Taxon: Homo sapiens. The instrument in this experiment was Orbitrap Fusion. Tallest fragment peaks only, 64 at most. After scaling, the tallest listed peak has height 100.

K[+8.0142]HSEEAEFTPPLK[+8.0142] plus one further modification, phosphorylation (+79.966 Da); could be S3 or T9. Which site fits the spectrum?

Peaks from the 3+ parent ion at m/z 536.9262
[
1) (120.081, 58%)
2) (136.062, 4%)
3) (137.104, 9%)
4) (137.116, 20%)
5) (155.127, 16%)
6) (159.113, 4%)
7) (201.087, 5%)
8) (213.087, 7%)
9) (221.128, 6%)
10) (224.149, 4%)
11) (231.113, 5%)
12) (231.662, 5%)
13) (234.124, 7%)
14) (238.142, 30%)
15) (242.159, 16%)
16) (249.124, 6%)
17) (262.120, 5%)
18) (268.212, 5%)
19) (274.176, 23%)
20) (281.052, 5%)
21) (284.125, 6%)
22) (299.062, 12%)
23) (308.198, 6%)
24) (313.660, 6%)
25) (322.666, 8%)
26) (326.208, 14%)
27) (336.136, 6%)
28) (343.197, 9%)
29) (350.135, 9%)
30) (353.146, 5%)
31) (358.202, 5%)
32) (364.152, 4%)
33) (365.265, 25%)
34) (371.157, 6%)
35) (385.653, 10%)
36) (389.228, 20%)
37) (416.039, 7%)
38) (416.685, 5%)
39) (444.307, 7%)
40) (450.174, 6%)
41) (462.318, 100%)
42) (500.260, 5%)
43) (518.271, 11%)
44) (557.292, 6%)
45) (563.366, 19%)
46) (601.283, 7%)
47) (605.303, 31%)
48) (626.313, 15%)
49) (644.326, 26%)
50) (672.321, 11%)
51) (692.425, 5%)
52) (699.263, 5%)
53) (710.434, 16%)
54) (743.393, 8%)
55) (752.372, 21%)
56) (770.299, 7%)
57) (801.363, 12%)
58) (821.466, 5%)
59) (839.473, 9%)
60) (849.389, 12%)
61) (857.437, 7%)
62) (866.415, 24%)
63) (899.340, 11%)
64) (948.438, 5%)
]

Judged by y5+ at 563.366, y6+ at 710.434 and b7+ at 899.340, the fit is to S3 and not to T9. Result: site S3, K[+8.0142]HS[+79.9663]EEAEFTPPLK[+8.0142].

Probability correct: 99%
Marked peaks: 155.127 (y1+), 268.212 (y2+), 365.265 (y3+), 462.318 (y4+), 231.662 (y4++), 563.366 (y5+), 710.434 (y6+), 839.473 (y7+), 274.176 (b2+), 699.263 (b5+), 350.135 (b5++), 770.299 (b6+), 385.653 (b6++), 899.340 (b7+), 450.174 (b7++), 137.116 (y1-H2O+), 444.307 (y4-H2O+), 692.425 (y6-H2O+), 821.466 (y7-H2O+), 343.197 (b3-H3PO4+), 601.283 (b5-H3PO4+), 672.321 (b6-H3PO4+), 801.363 (b7-H3PO4+), 948.438 (b8-H3PO4+), 201.087 (internal-EA), 221.128 (internal-FT-CO), 231.113 (internal-FT-H2O), 249.124 (internal-FT), 308.198 (internal-PPL), 120.081 (imm F)